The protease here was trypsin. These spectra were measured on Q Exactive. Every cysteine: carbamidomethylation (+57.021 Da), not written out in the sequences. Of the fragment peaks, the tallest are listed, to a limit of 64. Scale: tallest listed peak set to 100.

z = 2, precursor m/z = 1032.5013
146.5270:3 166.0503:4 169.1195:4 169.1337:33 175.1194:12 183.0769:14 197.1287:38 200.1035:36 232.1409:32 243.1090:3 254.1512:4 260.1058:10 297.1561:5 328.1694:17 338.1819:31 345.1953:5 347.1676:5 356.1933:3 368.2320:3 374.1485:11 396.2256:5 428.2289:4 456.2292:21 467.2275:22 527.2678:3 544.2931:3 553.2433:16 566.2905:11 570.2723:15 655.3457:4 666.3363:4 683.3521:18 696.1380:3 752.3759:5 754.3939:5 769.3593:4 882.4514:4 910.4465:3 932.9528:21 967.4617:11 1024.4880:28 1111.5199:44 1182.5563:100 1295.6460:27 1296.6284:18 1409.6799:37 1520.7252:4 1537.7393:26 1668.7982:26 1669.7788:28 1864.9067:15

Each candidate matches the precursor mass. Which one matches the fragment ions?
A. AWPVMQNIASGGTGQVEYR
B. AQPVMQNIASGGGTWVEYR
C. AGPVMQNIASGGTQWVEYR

B fits best.

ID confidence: 0.99
Peak assignments: {"PV-CO internal": 169.1337, "y1": 175.1194, "b2-NH3": 183.0769, "PV internal": 197.1287, "b2": 200.1035, "QN internal": 243.1090, "MQ internal": 260.1058, "b3": 297.1561, "PVM internal": 328.1694, "y2": 338.1819, "QNI internal": 356.1933, "a4": 368.2320, "MQN internal": 374.1485, "b4": 396.2256, "QPVM internal": 456.2292, "y3": 467.2275, "b5": 527.2678, "y4": 566.2905, "PVMQN internal": 570.2723, "PVMQNI internal": 683.3521, "y5": 752.3759, "b7": 769.3593, "b8": 882.4514, "y7": 910.4465, "y17++": 932.9528, "y8": 967.4617, "y9": 1024.4880, "y10": 1111.5199, "y11": 1182.5563, "y12": 1295.6460, "y13": 1409.6799, "y14-NH3": 1520.7252, "y14": 1537.7393, "y15": 1668.7982, "y17": 1864.9067}